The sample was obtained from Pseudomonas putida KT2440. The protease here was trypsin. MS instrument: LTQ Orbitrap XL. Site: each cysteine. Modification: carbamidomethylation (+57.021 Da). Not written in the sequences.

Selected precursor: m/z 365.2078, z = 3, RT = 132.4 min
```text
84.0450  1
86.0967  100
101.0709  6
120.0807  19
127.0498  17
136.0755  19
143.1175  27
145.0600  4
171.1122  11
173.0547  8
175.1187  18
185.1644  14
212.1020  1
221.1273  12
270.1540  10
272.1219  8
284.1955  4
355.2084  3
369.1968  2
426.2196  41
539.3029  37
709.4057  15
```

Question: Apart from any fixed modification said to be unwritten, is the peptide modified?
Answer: The answer is no.

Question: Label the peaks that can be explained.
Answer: {"y1 +R": 175.1187, "y3 +GH": 369.1968, "y4 +G": 426.2196, "y5 +L": 539.3029, "y5^2+": 270.1540, "y7 +GI": 709.4057, "y7^2+": 355.2084, "b2 +GD": 173.0547, "b3 +V": 272.1219, "a2": 145.0600, "LG-28 internal": 143.1175, "LG internal": 171.1122, "LGI internal": 284.1955, "imm. L/I": 86.0967}

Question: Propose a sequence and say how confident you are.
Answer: {"GDVLGILGGHR": "99%"}

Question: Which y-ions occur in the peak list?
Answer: y1, y3, y4, y5 and y7.

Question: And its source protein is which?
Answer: Integral membrane protein (cigR, Q88JX1), residues 74 to 84.